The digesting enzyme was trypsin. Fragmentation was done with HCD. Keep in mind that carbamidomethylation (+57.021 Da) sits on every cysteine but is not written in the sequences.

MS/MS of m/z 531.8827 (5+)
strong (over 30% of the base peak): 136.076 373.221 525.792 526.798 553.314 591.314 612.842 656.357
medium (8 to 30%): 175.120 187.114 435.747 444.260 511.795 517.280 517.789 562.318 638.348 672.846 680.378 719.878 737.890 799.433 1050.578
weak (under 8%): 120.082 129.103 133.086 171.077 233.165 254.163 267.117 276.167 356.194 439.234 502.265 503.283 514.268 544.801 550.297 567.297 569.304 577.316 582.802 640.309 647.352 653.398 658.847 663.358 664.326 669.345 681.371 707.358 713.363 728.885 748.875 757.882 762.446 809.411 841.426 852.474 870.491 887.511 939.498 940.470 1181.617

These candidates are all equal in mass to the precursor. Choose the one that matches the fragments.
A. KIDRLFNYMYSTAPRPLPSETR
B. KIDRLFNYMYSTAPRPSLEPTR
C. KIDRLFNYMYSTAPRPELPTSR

KIDRLFNYMYSTAPRPSLEPTR, labeled B.

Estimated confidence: firm, 99%
Fragment assignments: 120.08 [imm. F], 136.08 [imm. Y], 175.12 [y1], 187.11 [y3^2], 254.16 [PR internal], 276.17 [y2], 356.19 [y3-17], 373.22 [y3], 435.75 [b7-17^2], 444.26 [b7^2], 502.27 [y4], 517.28 [b8-17^2], 517.79 [y9-18^2], 525.79 [b8^2], 526.80 [y9^2], 553.31 [y10-18^2], 562.32 [y10^2], 582.80 [b9-17^2], 591.31 [b9^2], 612.84 [y11^2], 647.35 [y12-18^2], 656.36 [y12^2], 664.33 [b10-17^2], 672.85 [b10^2], 680.38 [PRPSLE internal], 707.36 [b11-18^2], 728.89 [y13-18^2], 737.89 [y13^2], 757.88 [b12-18^2], 799.43 [y7], 870.49 [b7-17], 887.51 [b7], 1050.58 [b8], 1181.62 [b9]